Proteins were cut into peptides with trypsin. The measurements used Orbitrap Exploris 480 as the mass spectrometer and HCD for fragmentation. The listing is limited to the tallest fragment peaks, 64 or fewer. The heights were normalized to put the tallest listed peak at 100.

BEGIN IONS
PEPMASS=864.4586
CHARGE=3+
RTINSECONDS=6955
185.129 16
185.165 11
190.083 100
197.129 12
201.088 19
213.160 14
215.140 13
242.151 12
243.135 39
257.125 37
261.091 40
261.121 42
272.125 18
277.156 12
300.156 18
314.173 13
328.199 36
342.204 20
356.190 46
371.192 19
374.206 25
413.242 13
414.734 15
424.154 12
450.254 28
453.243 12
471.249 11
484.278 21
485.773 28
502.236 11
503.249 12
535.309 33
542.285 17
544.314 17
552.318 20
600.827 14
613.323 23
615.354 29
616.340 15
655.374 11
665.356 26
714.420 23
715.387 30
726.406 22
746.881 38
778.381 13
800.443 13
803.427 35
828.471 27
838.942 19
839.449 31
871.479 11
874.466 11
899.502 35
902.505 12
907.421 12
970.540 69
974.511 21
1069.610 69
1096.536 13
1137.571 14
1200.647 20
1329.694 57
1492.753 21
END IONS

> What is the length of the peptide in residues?
The peptide is 26 residues long.

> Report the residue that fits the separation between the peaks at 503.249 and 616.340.
The gap comes to 113.091. The residue that fits is leucine or isoleucine (L/I), residue mass 113.084.

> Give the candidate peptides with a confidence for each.
VGAGAPVYLAAVMEYLAAEVLELAGN
Assignment confidence: 99%

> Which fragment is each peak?
y2 (190.083) | AAV internal (242.151) | GAGA internal (257.125) | y3 (261.121) | AAE internal (272.125) | AEV internal (300.156) | ELA internal (314.173) | EVL internal (342.204) | AAEV internal (371.192) | y4 (374.206) | AEVL internal (413.242) | MEY internal (424.154) | b6 (453.243) | EVLE internal (471.249) | y5 (503.249) | PVYLA internal (544.314) | b7 (552.318) | PVYLAA internal (615.354) | y6 (616.340) | b8 (715.387) | b9 (828.471) | b10 (899.502) | b11 (970.540) | b12 (1069.610) | b13 (1200.647) | b14 (1329.694) | b15 (1492.753)

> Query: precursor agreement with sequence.
The m/z calculates to 864.4524, so the error is +7.2 ppm.

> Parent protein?
Histone H2A (692353, P91898), residues 43 to 68 (not unique: other genes encoding it, 1).

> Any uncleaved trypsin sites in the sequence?
Zero.

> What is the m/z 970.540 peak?
It is b11 at m/z 970.540: the first 11 residues (VGAGAPVYLAA), charge 1+.